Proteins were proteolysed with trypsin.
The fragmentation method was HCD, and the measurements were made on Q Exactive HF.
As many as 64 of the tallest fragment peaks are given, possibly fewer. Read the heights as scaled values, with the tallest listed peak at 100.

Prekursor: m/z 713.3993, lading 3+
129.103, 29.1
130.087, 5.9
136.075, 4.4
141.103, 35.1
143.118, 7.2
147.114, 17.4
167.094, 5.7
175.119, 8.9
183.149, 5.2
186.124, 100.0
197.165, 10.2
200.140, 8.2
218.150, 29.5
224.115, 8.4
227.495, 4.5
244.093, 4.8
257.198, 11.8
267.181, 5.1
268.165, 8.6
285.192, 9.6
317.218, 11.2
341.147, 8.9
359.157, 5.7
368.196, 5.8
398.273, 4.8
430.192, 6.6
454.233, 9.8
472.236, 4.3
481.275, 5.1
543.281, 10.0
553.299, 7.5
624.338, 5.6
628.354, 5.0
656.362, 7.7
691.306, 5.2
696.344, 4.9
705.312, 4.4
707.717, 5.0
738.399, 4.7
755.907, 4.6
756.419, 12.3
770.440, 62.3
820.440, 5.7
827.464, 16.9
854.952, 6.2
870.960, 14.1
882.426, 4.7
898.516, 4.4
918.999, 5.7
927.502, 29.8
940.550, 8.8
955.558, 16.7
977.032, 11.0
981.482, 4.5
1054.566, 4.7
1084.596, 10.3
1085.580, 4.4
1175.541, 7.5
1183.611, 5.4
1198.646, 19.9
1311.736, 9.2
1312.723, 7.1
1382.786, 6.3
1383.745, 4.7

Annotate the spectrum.
147.114 y1
218.150 y2
317.218 y3
770.440 y7
955.558 y9
1084.596 y10
1198.646 y11
1311.736 y12
656.362 y12++
1382.786 y13
755.907 y14++
820.440 y15++
870.960 y16++
927.502 y17++
977.032 y18++
186.124 b1
285.192 b2
398.273 b3
756.419 b6
827.464 b7
940.550 b8
1183.611 b10
854.952 b15++
129.103 y1-H2O
130.087 y1-NH3
200.140 y2-H2O
918.999 y17-NH3++
267.181 b2-H2O
268.165 b2-NH3
257.198 a2
707.717 precursor-NH3+++
244.093 NE internal
341.147 PEN internal
359.157 TEQ internal
430.192 TEQA internal
454.233 PENI internal
553.299 PENIV internal
624.338 PENIVA internal

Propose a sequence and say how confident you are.
- (+57.02)-KVLTEQALNEGKPENIVAK	85%
- K(+57.02)VLTEQALNEGKPENIVAK	5%
Localization is not certain.

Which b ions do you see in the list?
b1, b2, b3, b6, b7, b8, b10 and b15.

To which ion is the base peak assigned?
m/z 186.124 is due to b1, that is, the first residue (K), charge 1+.

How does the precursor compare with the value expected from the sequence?
Computed m/z 713.3987, giving +0.8 ppm error.

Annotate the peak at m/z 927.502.
The peak at m/z 927.502 belongs to y17++, i.e. the last 17 residues (LTEQALNEGKPENIVAK), charge 2+.